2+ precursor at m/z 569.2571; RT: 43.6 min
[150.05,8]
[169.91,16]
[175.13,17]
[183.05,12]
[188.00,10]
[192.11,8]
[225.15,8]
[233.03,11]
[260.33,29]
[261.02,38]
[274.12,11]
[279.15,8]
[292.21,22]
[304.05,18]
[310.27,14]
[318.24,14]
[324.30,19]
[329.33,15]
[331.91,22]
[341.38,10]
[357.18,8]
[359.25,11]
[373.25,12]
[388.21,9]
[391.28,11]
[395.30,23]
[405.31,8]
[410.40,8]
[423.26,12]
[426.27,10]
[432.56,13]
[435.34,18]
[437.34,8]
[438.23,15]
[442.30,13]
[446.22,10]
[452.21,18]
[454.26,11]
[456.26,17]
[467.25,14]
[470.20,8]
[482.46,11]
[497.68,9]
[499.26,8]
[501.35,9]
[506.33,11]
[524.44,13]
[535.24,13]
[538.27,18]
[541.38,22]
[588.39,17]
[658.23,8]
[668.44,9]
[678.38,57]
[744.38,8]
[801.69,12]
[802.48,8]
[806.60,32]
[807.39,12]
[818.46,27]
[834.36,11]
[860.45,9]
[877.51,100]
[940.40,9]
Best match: MEAQNPYER
Estimated probability: 0.99
Modified residues: none
Elemental formula: C47H72N14O17S
Precursor error: +6.7 ppm
Intensity explained: 31%
Bonds covered: 6 of 8
Order not fixed by the main ion series: M1-E2, N5-P6
Peak assignments: [(175.13, "y1+"), (233.03, "a2+"), (261.02, "b2+"), (304.05, "y2+ or a3+"), (467.25, "y3+"), (678.38, "y5+"), (806.60, "y6+"), (834.36, "b7+"), (860.45, "y7-NH3+"), (877.51, "y7+")]

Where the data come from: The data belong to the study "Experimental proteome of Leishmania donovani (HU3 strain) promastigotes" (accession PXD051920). The sample analysed here came from Leishmania donovani. Deep proteome profiling of Leishmania donovani HU3 promastigotes used for proteogenomic re-annotation of the genome, including new protein-coding genes, N-terminal extensions and post-translational modifications. A single cultured sample was digested by different procedures (S-Trap or in-gel, trypsin or chymotrypsin) and analysed by LC-MS/MS; there are no experimental groups. Conditions of this sample: strain: HU3; material: promastigote cells; time: mid-logarithmic growth phase; medium: RPMI with 10% fetal bovine serum and hemin. The digest was prepared with trypsin. Acquisition instrument: LTQ Orbitrap Velos. Fragment masses are of low resolution, good to about 0.5 m/z.